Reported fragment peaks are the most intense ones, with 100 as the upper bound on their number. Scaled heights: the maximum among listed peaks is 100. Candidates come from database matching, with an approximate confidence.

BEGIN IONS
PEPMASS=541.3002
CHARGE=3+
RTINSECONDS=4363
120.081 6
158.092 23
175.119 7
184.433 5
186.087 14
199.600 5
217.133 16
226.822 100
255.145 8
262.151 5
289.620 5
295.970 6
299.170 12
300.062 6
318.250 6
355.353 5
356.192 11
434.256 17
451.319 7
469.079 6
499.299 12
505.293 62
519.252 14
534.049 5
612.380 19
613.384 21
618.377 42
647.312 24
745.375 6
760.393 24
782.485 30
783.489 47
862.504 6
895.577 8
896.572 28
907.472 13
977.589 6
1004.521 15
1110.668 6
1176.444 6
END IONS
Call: [TMTpro]-EAIPFLQQESR
Estimated confidence: 99%
Modified residues: a TMTpro tag on the N-terminus; Calculated monoisotopic mass: 1620.8796 Da; Precursor error: -0.5 ppm; Matched intensity: 39%; Bond coverage: 9 of 10; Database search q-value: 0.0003; Order not fixed by the main ion series: Q8-E9
Fragment ions: b2 (505.293) | b3 (618.377) | y6 (760.393) | y5 (647.312) | y1-NH3 (158.092) | b1 (434.256) | y8 (1004.521) | y4 (519.252) | y7 (907.472) | y1 (175.119) | immonium F (120.081) | b5 (862.504) | y2 (262.151)

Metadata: Digestion of the proteins employed trypsin. Data acquired on Orbitrap Fusion Lumos.